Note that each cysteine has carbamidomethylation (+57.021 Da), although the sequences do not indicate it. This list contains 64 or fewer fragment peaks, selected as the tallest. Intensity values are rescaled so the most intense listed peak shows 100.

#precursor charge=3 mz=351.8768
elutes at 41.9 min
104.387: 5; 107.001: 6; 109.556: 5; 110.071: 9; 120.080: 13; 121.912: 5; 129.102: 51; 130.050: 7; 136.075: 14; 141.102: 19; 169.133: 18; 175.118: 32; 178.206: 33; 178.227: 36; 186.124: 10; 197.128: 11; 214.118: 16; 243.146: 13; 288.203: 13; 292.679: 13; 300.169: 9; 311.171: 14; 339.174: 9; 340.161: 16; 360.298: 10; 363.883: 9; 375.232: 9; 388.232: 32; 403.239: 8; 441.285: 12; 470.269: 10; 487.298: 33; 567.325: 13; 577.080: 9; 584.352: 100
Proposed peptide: K(gg)NLPVNVR
Reliability: 98%
Mods: a diglycine remnant of ubiquitin on K1; Calculated mass: 1052.6091 Da; Precursor mass error: -0.5 ppm; Explained intensity: 53%; Bonds covered: 4 of 7; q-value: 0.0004; From protein: Cysteine-rich hydrophobic domain-containing protein 2 (CHIC2, Q9UKJ5); Species: Homo sapiens
Ions assigned: 169.133 is internal-PV-CO | 175.118 is y1 | 186.124 is internal-VN-CO | 197.128 is internal-PV | 214.118 is internal-VN | 292.679 is y5²⁺ | 311.171 is internal-PVN | 339.174 is b2-H2O | 340.161 is b2-NH3 | 388.232 is y3 | 470.269 is b3 | 487.298 is y4 | 567.325 is b4 | 584.352 is y5

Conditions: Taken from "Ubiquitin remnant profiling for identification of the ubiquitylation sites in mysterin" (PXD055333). Species of origin: Homo sapiens. Sample conditions: strain: HEK293T; material: cells; genotype: mysterin RING finger mutant (H4014N) overexpression; extract: K-ε-GG ubiquitin remnant peptide enrichment. Digestion of the proteins employed trypsin. MS2 spectra: HCD, acquired on Orbitrap Fusion Lumos.